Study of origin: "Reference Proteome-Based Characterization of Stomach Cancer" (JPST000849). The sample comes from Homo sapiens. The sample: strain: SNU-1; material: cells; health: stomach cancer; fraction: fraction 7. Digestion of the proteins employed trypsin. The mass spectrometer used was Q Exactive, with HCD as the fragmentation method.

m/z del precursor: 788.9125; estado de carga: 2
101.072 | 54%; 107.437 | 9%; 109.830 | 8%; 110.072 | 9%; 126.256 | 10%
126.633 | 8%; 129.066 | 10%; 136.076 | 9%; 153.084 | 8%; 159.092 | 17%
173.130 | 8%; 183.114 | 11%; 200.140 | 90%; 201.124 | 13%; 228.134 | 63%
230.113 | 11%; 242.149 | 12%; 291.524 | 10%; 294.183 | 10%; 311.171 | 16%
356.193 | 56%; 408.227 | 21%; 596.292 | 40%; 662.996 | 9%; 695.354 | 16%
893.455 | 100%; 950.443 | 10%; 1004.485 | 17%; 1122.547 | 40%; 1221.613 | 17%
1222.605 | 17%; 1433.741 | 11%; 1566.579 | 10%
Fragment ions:
- 294.183: y(2)+
- 408.227: y(3)+
- 596.292: y(5)+
- 695.354: y(6)+
- 893.455: y(8)+
- 1122.547: y(10)+
- 1221.613: y(11)+
- 228.134: b(2)+
- 356.193: b(3)+
- 1004.485: y(9)-NH3+
- 200.140: a(2)+
- 173.130: int VT-CO
- 183.114: int VT-H2O
- 201.124: int VT
- 230.113: int TQ
- 242.149: int LQ
- 101.072: imm(Q)
Sequence: NLQVTQPTVGMNFK (prob. 0.99)
Mods: none
Precursor mass error: +1.6 ppm
Protein match: Small ribosomal subunit protein eS17 (RPS17, P08708)
Taxon: Homo sapiens
Neutral mass: 1575.810 Da
Order not fixed by the main ion series: N1-L2, T5-Q6, P7-T8, G10-M11, F13-K14